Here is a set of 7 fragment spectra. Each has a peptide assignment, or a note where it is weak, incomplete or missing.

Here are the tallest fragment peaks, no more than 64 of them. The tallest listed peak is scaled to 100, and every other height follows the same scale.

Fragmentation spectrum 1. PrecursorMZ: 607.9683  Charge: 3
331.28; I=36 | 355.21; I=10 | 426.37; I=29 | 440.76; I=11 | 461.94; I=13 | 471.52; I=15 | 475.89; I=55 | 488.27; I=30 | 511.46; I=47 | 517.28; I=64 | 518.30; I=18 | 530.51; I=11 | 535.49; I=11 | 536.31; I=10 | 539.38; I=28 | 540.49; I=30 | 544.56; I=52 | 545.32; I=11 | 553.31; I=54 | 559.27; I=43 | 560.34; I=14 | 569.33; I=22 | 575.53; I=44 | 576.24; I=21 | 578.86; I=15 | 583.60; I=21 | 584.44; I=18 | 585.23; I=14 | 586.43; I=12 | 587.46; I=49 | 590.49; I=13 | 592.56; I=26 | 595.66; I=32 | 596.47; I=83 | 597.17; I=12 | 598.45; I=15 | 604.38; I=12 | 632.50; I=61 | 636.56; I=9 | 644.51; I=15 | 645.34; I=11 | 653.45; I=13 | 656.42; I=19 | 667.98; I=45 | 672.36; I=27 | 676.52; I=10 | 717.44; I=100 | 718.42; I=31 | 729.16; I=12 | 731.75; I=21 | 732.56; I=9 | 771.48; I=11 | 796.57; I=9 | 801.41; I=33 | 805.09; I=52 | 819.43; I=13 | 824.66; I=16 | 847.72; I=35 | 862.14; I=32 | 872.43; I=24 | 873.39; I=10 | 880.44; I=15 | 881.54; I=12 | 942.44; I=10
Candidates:
  VNKENAN[Deamidated]GNYLSWGVR (near certain)
Mass error: +1.4 ppm | Intensity explained: 30% | Cleavages seen: 11 of 15
Identified fragments:
- 717.44: y(6)
- 517.28: y(4)
- 553.31: b(10)^2
- 805.09: y(14)^2
- 331.28: y(3)
- 862.14: y(15)^2
- 718.42: y(6) isotope
- 656.42: b(6)
- 518.30: y(4) isotope
- 824.66: b(15)^2
- 880.44: y(7)
- 653.45: b(12)^2
- 604.38: y(5)
- 771.48: b(7)
- 942.44: b(9)
- 676.52: y(12)^2

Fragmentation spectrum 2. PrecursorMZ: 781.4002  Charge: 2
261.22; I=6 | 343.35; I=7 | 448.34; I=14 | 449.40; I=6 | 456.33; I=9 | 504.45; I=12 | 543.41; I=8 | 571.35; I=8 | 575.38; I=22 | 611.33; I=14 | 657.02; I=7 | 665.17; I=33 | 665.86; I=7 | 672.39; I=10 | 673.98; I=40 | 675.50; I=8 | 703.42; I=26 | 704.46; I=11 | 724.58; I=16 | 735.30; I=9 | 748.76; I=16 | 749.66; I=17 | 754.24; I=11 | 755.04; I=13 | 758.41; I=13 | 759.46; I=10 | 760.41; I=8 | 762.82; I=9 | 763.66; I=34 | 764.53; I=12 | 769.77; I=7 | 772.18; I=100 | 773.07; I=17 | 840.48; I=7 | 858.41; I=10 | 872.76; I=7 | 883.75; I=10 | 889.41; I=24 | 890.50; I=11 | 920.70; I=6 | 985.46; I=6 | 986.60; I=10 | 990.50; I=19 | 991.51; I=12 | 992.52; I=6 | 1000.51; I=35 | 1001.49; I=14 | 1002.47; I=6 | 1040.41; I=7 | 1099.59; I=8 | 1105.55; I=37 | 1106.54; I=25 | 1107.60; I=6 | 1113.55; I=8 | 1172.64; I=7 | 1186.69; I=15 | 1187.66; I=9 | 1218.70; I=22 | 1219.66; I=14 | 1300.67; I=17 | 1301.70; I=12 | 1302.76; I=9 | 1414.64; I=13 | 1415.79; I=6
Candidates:
  LTQLDTWQADEIK picked at isotope +1 (near certain)
Intensity explained: 52% | Cleavages seen: 11 of 12
Identified fragments:
- 772.18: precursor-H2O^2
- 673.98: y(11)^2
- 1105.55: y(9)
- 703.42: y(6)
- 1106.54: y(9) isotope
- 889.41: y(7)
- 1218.70: y(10)
- 575.38: y(5)
- 990.50: y(8)
- 724.58: y(12)^2
- 1219.66: y(10) isotope
- 1414.64: b(12)
- 991.51: y(8) isotope
- 504.45: y(4)
- 890.50: y(7) isotope
- 704.46: y(6) isotope
- 986.60: b(8)
- 858.41: b(7)
- 672.39: b(6)
- 456.33: b(4)
- 571.35: b(5)
- 543.41: a(5)
- 1172.64: b(10)
- 840.48: b(7)-H2O
- 1040.41: b(9)-NH3
- 1415.79: b(12) isotope

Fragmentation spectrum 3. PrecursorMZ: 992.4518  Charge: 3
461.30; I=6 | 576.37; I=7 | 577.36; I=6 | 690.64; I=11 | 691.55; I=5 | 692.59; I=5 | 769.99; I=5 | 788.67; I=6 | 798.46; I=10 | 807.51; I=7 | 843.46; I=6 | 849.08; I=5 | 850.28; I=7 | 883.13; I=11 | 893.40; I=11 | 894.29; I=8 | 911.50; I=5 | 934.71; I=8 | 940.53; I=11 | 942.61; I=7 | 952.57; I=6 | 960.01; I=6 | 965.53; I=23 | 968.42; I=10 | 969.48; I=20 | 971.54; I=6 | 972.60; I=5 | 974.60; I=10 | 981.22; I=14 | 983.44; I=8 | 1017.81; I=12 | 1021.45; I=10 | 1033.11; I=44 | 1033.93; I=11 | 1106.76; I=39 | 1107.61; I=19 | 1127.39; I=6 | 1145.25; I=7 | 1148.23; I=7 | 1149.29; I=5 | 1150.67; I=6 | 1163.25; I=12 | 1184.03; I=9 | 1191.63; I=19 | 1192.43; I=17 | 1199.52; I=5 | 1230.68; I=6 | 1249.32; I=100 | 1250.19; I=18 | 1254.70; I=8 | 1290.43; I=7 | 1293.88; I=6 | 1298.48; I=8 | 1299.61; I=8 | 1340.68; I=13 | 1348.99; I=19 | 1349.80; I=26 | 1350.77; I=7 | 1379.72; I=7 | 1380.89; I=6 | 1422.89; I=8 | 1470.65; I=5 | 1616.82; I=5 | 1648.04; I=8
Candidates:
  MM[Oxidation]TVN[Deamidated]GLFGAGDAVGGTPHAFSSGSFTEGR (toss-up)
  M[Oxidation]MTVN[Deamidated]GLFGAGDAVGGTPHAFSSGSFTEGR (long shot)
The fragments leave the site open.
Identified fragments (first sequence):
- 1249.32: y(26)^2
- 1033.11: y(22)^2
- 1106.76: y(23)^2
- 1191.63: y(25)^2
- 1348.99: y(28)^2
- 1163.25: y(24)^2
- 883.13: y(18)^2
- 690.64: y(13)^2
- 940.53: y(19)^2
- 893.40: b(8)-H2O
- 968.42: b(9)
- 1021.45: b(10)-H2O
- 1184.03: b(25)^2
- 1298.48: y(27)^2
- 1422.89: y(29)^2
- 942.61: b(20)-H2O^2
- 1379.72: y(13)
- 1380.89: y(13) isotope
- 461.30: b(4)-H2O
- 960.01: y(20)-H2O^2
- 911.50: b(8)

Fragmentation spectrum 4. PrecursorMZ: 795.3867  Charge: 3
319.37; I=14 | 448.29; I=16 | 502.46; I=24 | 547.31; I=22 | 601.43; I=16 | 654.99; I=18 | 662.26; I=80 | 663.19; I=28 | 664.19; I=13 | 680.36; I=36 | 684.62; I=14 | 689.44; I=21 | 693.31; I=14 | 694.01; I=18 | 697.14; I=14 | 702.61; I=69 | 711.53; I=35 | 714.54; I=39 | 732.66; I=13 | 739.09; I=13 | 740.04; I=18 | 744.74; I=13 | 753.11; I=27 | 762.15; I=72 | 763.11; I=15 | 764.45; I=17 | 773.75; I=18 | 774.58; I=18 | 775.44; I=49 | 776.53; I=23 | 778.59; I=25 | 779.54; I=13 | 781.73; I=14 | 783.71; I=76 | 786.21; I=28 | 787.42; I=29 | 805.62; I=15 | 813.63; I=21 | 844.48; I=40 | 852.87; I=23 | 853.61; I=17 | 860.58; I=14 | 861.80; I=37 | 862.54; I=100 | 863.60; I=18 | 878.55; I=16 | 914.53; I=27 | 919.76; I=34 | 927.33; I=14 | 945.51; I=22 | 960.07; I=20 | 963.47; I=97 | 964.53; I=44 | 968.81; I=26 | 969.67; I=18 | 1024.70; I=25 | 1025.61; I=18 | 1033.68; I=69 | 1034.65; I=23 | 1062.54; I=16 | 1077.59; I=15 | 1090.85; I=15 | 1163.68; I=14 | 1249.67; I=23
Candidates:
  GGDNKTDLGSIYTVTSLDVEN[Deamidated]GK (very likely)
Mass error: -0.3 ppm | Intensity explained: 53% | Cleavages seen: 9 of 22
Identified fragments:
- 862.54: y(8)
- 963.47: y(9)
- 662.26: y(6)
- 762.15: b(15)^2
- 702.61: b(14)-H2O^2
- 1033.68: b(20)^2
- 775.44: y(7)
- 964.53: y(9) isotope
- 861.80: b(17)^2
- 711.53: b(14)^2
- 919.76: b(18)^2
- 663.19: y(6) isotope
- 753.11: b(15)-H2O^2
- 1024.70: b(20)-H2O^2
- 776.53: y(7) isotope
- 945.51: b(10) or y(9)-H2O
- 547.31: y(5)
- 960.07: b(19)-H2O^2
- 863.60: y(8) isotope
- 1062.54: y(10)
- 448.29: y(4)
- 805.62: b(16)^2
- 1163.68: y(11)
- 319.37: y(3)

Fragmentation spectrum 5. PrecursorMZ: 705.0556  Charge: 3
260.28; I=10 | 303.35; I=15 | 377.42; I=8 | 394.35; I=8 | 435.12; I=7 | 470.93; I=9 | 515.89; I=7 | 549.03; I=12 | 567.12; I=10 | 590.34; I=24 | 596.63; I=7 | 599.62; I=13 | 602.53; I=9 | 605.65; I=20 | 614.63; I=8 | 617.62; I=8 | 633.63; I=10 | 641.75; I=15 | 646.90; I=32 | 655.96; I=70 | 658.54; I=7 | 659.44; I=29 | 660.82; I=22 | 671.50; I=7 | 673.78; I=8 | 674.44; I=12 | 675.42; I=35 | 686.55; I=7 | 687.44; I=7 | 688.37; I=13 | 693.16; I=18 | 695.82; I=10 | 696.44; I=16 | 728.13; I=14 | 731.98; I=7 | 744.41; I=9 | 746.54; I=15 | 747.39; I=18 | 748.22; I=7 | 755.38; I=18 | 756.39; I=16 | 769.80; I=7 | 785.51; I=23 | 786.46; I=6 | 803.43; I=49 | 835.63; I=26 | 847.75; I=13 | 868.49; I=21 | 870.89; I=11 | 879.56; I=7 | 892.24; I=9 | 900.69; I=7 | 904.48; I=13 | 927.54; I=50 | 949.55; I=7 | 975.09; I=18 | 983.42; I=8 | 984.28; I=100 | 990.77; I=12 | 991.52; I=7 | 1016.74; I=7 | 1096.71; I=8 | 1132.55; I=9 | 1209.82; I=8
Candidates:
  RIQDIEIIDLTGSGNN[Deamidated]ILK (toss-up)
  RIQDIEIIDLTGSGN[Deamidated]NILK (toss-up)
The fragments leave the site open.
Identified fragments (first sequence):
- 984.28: b(18)^2
- 655.96: b(11)^2
- 927.54: b(17)^2
- 803.43: y(8)
- 675.42: b(12)-H2O^2
- 646.90: b(11)-H2O^2
- 659.44: y(6)
- 785.51: y(8)-H2O
- 868.49: b(7)
- 605.65: b(10)^2
- 747.39: b(14)-H2O^2
- 755.38: b(6)
- 975.09: b(18)-H2O^2
- 746.54: y(7)
- 728.13: b(13)^2
- 904.48: y(9)
- 549.03: b(9)^2
- 870.89: b(16)^2
- 567.12: y(11)^2
- 260.28: y(2)
- 1132.55: y(11)
- 744.41: y(14)^2
- 1209.82: b(10)
- 1096.71: b(9)

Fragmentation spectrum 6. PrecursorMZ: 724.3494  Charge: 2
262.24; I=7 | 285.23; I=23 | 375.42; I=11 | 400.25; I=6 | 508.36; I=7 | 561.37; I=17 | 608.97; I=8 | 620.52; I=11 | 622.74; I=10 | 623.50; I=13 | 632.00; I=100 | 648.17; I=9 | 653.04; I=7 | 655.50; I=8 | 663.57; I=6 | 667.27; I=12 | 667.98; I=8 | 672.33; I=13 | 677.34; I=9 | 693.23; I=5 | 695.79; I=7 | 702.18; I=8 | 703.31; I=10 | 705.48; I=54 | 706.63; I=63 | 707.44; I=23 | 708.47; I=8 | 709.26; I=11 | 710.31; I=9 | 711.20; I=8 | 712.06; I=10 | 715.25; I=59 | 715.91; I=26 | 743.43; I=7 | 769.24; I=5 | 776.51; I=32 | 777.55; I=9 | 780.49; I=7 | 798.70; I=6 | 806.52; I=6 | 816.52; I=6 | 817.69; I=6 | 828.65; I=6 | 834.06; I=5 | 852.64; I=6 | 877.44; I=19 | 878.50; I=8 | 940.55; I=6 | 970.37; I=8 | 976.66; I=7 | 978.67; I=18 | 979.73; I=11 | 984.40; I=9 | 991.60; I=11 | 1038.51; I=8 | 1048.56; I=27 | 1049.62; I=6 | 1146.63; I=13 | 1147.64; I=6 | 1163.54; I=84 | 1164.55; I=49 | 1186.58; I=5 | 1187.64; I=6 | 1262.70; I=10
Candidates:
  NAVN[Deamidated]GNTAGSWLSR (near certain)
Mass error: -0.6 ppm | Intensity explained: 58% | Cleavages seen: 10 of 13
Identified fragments:
- 632.00: y(12)^2
- 1163.54: y(11)
- 715.25: precursor-H2O^2
- 705.48: y(6)
- 1164.55: y(11) isotope
- 776.51: y(7)
- 1048.56: y(10)
- 285.23: b(3)
- 877.44: y(8)
- 561.37: y(4)
- 672.33: b(7)
- 1146.63: y(11)-NH3
- 375.42: y(3)
- 991.60: y(9)
- 1262.70: y(12)
- 777.55: y(7) isotope
- 878.50: y(8) isotope
- 743.43: b(8)
- 262.24: y(2)
- 1147.64: y(11)-NH3 isotope
- 400.25: b(4)
- 1049.62: y(10) isotope
- 1186.58: b(12)

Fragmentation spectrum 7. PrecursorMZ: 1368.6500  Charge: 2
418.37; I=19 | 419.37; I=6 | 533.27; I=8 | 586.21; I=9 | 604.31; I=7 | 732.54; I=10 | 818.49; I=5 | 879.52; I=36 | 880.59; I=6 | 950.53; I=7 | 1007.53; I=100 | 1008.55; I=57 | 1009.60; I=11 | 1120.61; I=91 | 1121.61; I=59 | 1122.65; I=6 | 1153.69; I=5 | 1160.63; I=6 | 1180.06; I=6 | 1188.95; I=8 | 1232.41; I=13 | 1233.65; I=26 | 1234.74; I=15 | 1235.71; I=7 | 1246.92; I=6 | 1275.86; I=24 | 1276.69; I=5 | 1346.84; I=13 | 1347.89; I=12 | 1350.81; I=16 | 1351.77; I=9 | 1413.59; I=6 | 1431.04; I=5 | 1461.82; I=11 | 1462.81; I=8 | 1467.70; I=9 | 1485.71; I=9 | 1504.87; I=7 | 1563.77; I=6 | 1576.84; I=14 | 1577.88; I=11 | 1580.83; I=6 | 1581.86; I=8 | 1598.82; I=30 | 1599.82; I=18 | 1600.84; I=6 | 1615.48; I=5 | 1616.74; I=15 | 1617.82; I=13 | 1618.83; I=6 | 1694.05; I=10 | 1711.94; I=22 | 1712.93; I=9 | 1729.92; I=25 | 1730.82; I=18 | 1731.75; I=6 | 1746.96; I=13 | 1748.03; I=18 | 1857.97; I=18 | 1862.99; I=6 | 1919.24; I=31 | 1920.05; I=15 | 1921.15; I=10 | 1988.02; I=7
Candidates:
  SVSSAGDVN[Deamidated]GDGLDDLIIGAFQADPSSK (very likely)
Mass error: +3.0 ppm | Intensity explained: 79% | Cleavages seen: 16 of 27
Identified fragments:
- 1007.53: y(10)
- 1120.61: y(11)
- 1121.61: y(11) isotope
- 1008.55: y(10) isotope
- 879.52: y(8)
- 1919.24: y(19)
- 1598.82: b(17)-H2O
- 1233.65: y(12)
- 1729.92: b(18)
- 1275.86: y(26)^2
- 1711.94: b(18)-H2O
- 418.37: y(4)
- 1730.82: b(18) isotope
- 1857.97: b(20)
- 1920.05: y(19) isotope
- 1234.74: y(12) isotope
- 1616.74: b(17)
- 1576.84: y(15)
- 1617.82: b(17) isotope
- 1232.41: y(25)^2
- 1346.84: y(13)
- 1746.96: y(17)
- 1347.89: y(13) isotope
- 1461.82: y(14)
- 1577.88: y(15) isotope
- 732.54: y(7)
- 1485.71: b(16)-H2O
- 586.21: b(7)-H2O
- 1712.93: b(18)-H2O isotope
- 1188.95: y(24)^2
- 533.27: y(5)
- 1462.81: y(14) isotope
- 1988.02: b(21)-NH3
- 950.53: y(9)
- 419.37: y(4) isotope
- 1160.63: b(13)
- 880.59: y(8) isotope
- 818.49: b(9)

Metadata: Species listed for the study: Bathymodiolus thermophilus and Bathymodiolus azoricus. The protein sample was treated with trypsin for digestion. Fragment m/z values are accurate only to about 0.5.